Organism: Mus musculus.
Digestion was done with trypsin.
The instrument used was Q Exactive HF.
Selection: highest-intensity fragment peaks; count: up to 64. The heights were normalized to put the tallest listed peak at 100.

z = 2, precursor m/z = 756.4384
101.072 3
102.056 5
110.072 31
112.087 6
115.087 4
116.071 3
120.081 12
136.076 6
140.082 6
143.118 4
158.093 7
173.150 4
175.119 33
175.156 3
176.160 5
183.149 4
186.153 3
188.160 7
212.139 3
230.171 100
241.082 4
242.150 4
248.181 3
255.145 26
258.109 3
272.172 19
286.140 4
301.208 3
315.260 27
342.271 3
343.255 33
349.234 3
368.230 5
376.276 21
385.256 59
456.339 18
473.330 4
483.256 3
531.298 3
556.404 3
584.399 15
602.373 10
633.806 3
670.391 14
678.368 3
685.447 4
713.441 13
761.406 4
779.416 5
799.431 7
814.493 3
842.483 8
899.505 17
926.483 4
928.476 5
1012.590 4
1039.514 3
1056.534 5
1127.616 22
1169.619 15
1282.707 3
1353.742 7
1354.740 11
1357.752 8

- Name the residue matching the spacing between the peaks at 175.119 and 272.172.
  Observed difference: 97.053. Matching residue: proline (P). Residue mass: 97.053.

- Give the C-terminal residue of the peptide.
  The residue is arginine (R).

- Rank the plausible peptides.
  1. [+229.1629]-ILQEEGIDLPR: very strong, 99%

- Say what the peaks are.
  175.12 (y1) | 272.17 (y2) | 385.26 (y3) | 670.39 (y6) | 799.43 (y7) | 928.48 (y8) | 1056.53 (y9) | 1169.62 (y10) | 343.26 (b1) | 456.34 (b2) | 584.40 (b3) | 713.44 (b4) | 842.48 (b5) | 899.51 (b6) | 1012.59 (b7) | 1127.62 (b8) | 158.09 (y1-NH3) | 255.15 (y2-NH3) | 368.23 (y3-NH3) | 483.26 (y4-NH3) | 1039.51 (y9-NH3) | 315.26 (a1) | 556.40 (a3) | 685.45 (a4) | 814.49 (a5) | 242.15 (internal LQ) | 258.11 (internal QE) | 286.14 (internal GID) | 101.07 (imm Q) | 102.06 (imm E) | 112.09 (imm R-NH3) | 230.17 (whole tag)